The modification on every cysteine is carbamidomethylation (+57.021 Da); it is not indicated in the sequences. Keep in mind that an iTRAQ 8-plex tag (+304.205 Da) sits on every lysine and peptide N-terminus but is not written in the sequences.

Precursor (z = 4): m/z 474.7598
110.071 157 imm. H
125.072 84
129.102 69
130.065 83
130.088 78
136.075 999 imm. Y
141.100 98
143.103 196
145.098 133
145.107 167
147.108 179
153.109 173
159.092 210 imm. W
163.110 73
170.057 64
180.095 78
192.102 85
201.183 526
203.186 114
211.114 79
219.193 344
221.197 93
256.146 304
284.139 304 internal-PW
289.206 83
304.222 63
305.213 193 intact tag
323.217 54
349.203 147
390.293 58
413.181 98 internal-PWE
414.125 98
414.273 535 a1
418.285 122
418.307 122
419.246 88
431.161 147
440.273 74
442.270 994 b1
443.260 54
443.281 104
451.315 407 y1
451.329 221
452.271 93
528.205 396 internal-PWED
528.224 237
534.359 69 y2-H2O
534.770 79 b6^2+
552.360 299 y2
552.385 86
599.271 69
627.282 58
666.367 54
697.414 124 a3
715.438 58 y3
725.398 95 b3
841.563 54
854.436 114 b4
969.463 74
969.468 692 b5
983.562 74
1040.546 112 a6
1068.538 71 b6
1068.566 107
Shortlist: {"HPWEDVLYTK": "high"}
Mods: only the fixed ones
Calculated mass: 1895.0403 Da
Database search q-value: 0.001
From protein: ATP citrate synthase (Ahy_B01g055527, A0A445AWL1)
Precursor neutral mass: 1895.010 Da

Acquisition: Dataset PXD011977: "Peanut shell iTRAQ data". Origin (species): Arachis hypogaea. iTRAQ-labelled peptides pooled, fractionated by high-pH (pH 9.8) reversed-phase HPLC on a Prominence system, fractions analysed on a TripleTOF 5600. Recorded for this sample: run type: fraction series; material: shell; extract: high-pH reversed-phase peptide fraction; itraq channels: mixed treatment conditions. Proteolysis: trypsin. Acquired on TripleTOF 5600.